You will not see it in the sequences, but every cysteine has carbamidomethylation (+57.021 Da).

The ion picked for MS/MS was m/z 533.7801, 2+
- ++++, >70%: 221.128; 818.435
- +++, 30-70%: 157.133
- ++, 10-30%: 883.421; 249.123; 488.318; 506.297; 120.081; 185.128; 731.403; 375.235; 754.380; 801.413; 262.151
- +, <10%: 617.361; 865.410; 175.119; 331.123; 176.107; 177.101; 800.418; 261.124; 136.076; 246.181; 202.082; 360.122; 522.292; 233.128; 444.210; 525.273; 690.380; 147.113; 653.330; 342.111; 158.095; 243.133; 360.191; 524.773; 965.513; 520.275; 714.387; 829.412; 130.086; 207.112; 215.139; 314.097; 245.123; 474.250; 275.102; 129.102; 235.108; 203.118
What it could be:
#1 TFSNELISR: 99%
Modified residues: none
Chemical formula: C46H75N13O16
Order not fixed by the main ion series: T1-F2
Interpreted peaks:
y1+ 175.12
y2+ 262.15
y3+ 375.24
y4+ 488.32
y5+ 617.36
y6+ 731.40
y7+ 818.44
b2+ 249.12
y2-NH3+ 245.12
y7-H2O+ 800.42
y7-NH3+ 801.41
y8-H2O++ 474.25
a2+ 221.13
p-H2O++ 524.77
internal SN 202.08
internal FS-CO 207.11
internal EL-CO 215.14
internal FS 235.11
internal EL 243.13
internal SNE 331.12
internal SNEL 444.21
imm F 120.08
p-H2O++ isotope 525.27

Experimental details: Organism(s): Homo sapiens. How were the ions fragmented? By HCD.